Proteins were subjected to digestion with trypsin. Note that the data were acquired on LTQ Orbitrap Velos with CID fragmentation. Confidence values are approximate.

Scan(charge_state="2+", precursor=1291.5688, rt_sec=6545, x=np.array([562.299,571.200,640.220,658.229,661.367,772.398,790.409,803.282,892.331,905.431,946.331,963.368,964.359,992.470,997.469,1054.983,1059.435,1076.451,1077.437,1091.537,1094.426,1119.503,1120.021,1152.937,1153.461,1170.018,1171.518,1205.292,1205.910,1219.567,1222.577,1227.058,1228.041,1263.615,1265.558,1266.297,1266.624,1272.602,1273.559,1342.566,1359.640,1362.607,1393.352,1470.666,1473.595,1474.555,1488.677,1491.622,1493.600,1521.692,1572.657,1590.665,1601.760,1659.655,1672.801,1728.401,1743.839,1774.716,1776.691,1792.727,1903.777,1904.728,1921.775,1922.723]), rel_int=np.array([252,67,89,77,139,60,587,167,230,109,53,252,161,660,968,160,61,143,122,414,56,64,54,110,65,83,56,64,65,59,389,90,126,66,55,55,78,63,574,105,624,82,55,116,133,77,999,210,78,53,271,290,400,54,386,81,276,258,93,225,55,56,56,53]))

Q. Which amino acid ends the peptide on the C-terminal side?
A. Lysine, i.e. K.

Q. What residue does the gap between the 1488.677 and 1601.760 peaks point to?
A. Subtraction gives 113.083, which matches the residue mass of leucine or isoleucine (L/I) (113.084).

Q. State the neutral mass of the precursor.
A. Using (m/z − 1.00728) × 2, the mass is 2581.123 Da.

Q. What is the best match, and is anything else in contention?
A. ENTEDSYAAIEHMVSDEVAQCLK, confident

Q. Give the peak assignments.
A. 562.299 [y5+], 571.200 [b5-H2O+], 658.229 [b6-H2O+], 661.367 [y6+], 772.398 [y7-H2O+], 790.409 [y7+], 892.331 [b8-H2O+], 905.431 [y8+], 963.368 [b9-H2O+], 964.359 [b9-NH3+], 992.470 [y9+], 997.469 [y18++], 1054.983 [y19++], 1076.451 [b10-H2O+], 1077.437 [b10-NH3+], 1091.537 [y10+], 1119.503 [y20++], 1153.461 [b21-NH3++], 1170.018 [y21++], 1222.577 [y11+], 1227.058 [y22++], 1359.640 [y12+], 1470.666 [y13-H2O+], 1473.595 [b13-H2O+], 1488.677 [y13+], 1572.657 [b14-H2O+], 1590.665 [b14+], 1601.760 [y14+], 1672.801 [y15+], 1743.839 [y16+], 1774.716 [b16-H2O+], 1792.727 [b16+], 1903.777 [b17-H2O+], 1904.728 [b17-NH3+], 1921.775 [b17+]

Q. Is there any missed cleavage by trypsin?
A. Zero.